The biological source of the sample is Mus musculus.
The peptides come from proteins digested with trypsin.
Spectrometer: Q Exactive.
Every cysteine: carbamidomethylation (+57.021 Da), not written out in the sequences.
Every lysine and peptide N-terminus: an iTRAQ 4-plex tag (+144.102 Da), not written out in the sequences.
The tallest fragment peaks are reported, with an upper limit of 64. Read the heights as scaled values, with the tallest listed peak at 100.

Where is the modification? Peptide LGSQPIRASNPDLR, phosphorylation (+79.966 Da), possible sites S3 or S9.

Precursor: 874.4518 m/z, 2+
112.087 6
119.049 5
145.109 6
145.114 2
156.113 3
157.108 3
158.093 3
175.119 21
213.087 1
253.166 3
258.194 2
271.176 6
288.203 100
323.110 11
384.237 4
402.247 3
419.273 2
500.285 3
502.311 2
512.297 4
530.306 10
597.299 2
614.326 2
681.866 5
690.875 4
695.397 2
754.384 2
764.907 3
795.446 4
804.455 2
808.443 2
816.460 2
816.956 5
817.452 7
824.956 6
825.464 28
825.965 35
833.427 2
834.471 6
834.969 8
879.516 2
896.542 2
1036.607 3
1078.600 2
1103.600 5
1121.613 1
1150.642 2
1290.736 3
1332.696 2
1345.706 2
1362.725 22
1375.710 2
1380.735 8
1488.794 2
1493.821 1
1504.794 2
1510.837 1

Site = S9; peptide = LGSQPIRAS(ph)NPDLR. Looking at b3 at 402.247, b4 at 530.306 and b7 at 896.542, the match is with S9, not with S3.

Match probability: 0.99
Fragment annotation:
288.203  y2
825.965  precursor-H3PO4++ iso1
825.464  precursor-H3PO4++
1362.725  b12-H3PO4
175.119  y1
530.306  b4
271.176  y2-NH3
145.109  tag ion
112.087  R-NH3 immonium
681.866  b12-H3PO4++
512.297  b4-H2O
384.237  b3-H2O
402.247  b3
1036.607  b9-H3PO4
158.093  y1-NH3
500.285  y4
157.108  y1-H2O
896.542  b7
258.194  b1
614.326  y5
1150.642  b10-H3PO4
597.299  y5-NH3
502.311  a4
754.384  y7-H3PO4
879.516  b7-NH3
213.087  int PD